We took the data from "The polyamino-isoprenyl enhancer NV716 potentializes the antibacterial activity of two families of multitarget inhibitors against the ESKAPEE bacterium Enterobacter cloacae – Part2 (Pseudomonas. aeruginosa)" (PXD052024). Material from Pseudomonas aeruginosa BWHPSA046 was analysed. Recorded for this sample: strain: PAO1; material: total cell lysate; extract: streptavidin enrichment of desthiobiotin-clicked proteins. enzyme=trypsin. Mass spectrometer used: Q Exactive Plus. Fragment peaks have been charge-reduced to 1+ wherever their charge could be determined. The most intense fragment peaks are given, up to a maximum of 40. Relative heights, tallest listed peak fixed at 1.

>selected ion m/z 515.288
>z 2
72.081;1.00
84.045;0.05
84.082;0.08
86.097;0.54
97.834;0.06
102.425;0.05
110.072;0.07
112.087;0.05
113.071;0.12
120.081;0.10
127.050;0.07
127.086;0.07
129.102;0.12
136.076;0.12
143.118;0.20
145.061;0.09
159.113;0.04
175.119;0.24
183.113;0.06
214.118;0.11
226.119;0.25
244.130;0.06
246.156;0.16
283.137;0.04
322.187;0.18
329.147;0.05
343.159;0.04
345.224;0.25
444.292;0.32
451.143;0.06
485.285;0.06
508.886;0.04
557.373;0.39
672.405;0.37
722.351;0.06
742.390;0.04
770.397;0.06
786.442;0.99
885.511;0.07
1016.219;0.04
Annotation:
mz,ion
175.119,y1 +R
246.156,y2 +A
345.224,y3 +V
444.292,y4 +V
557.373,y5 +L
672.405,y6 +D
786.442,y7 +N
885.511,y8 +V
145.061,b2 +GS
244.130,b3 +V
127.050,b2-18
226.119,b3-18
214.118,int VN
329.147,int VND
343.159,int NDL
72.081,imm V
86.097,imm L/I
112.087,imm R-17
Proposed peptide: GSVNDLVVAR
Match confidence: 99%
Modified residues: none | Molecular formula: C43H76N14O15 | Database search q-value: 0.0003 | Observed mass: 1028.561 Da